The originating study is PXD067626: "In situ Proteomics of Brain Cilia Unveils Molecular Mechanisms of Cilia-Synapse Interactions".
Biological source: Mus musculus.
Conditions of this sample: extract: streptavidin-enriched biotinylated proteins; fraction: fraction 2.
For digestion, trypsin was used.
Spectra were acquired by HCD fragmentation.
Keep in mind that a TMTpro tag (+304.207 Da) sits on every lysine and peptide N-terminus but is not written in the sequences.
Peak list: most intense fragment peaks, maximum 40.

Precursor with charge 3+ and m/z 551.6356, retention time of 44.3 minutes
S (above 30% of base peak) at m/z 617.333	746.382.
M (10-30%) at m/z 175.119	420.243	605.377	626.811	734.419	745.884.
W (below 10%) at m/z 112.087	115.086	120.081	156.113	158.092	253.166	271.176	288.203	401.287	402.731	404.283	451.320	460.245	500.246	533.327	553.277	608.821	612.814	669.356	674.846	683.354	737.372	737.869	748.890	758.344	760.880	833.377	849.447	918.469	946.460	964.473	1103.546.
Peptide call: N[Deamidated]LRDDEGFIIR [99%]
Mods: deamidation on N1 | Elemental formula: C66[13C]7H118N18[15N]2O23 | Monoisotopic mass: 1651.8854 Da | Error: -0.3 ppm | Share of listed intensity explained: 74% | Neutral mass: 1651.885 Da | Residues whose order the peaks leave open: none
Assignments: 175.119 (y1), 288.203 (y2), 401.287 (y3), 605.377 (y5), 734.419 (y6), 849.447 (y7), 964.473 (y8), 617.333 (y10(2+)), 420.243 (b1), 533.327 (b2), 402.731 (b4(2+)), 460.245 (b5(2+)), 553.277 (b7(2+)), 626.811 (b8(2+)), 683.354 (b9(2+)), 158.092 (y1-17), 271.176 (y2-17), 946.460 (y8-18), 1103.546 (y9-17), 608.821 (y10-17(2+)), 674.846 (b9-17(2+)), 500.246 (int. LRDD), 112.087 (imm(R-17)), 120.081 (imm(F))